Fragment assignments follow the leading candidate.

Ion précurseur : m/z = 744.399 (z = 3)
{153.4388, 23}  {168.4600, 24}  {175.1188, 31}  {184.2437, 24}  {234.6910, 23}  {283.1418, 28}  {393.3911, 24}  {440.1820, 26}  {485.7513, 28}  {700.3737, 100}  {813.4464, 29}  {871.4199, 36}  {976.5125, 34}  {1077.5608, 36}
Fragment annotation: y1 = 175.1188 | y7 = 700.3737 | y8 = 813.4464 | y9 = 976.5125 | y10 = 1077.5608 | b9 = 871.4199 | b10++ = 485.7513
Shortlist:
* RPEGGSSSLVALTYIPSNAGVR (confidence 90%)
PTMs: none
Monoisotopic mass: 2230.1706 Da
Explained intensity: 63%
Backbone bonds with an ion: 7 of 21
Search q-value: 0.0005
Taxon: Aspergillus brasiliensis
Precursor neutral mass: 2230.175 Da
Stretches of unproven order: R1-L9, A11-L12, P16-V21

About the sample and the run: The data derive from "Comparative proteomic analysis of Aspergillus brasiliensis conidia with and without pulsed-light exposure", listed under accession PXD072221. Biological source: Aspergillus brasiliensis CBS 101740. Sample conditions: strain: CBS 101740; material: conidia; treatment: untreated control; dose: 0 J/cm2. Digestion protease: trypsin. Mass spectrometer: Q Exactive HF.